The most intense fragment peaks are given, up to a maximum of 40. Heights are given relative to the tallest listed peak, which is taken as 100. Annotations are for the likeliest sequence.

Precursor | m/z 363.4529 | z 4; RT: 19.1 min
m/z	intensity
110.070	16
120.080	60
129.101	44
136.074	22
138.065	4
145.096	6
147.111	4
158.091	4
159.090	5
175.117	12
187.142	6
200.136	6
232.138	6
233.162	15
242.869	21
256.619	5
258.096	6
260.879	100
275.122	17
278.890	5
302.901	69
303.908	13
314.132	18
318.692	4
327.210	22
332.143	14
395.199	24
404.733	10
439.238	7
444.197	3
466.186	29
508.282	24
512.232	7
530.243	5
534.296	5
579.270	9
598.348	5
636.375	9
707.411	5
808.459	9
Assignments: 110.070 is immonium H | 136.074 is immonium Y | 138.065 is b_2++ | 158.091 is y_1-NH3+ | 175.117 is y_1+ | 232.138 is y_2+ | 256.619 is b_5-H2O++ | 275.122 is b_2+ | 314.132 is b_3-H2O+ | 318.692 is y_5++ | 332.143 is b_3+ | 395.199 is y_3+ | 404.733 is y_7++ | 508.282 is y_4+ | 512.232 is b_5-H2O+ | 530.243 is b_5+ | 636.375 is y_5+ | 707.411 is y_6+ | 808.459 is y_7+
Likeliest peptide: HHGPTITAKLYGR
Estimated confidence: high, 99%
Share of listed intensity explained: 33%
Cleavages seen: 10 of 12
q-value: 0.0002
From protein: Protein AMBP (AMBP, P02760)
Location: 141-153
Organism: Homo sapiens
Precursor neutral mass: 1449.782 Da
Order not shown by the fragments: P4-T5

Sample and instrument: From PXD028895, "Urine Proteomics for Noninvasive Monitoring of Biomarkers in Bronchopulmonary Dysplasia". Sample source (organism): Homo sapiens. Sample conditions: material: urine; time: within 72 hours of birth; extract: MStern Blotting tryptic digest. Proteolytic enzyme: trypsin. Acquisition details: instrument Q Exactive, fragmentation HCD.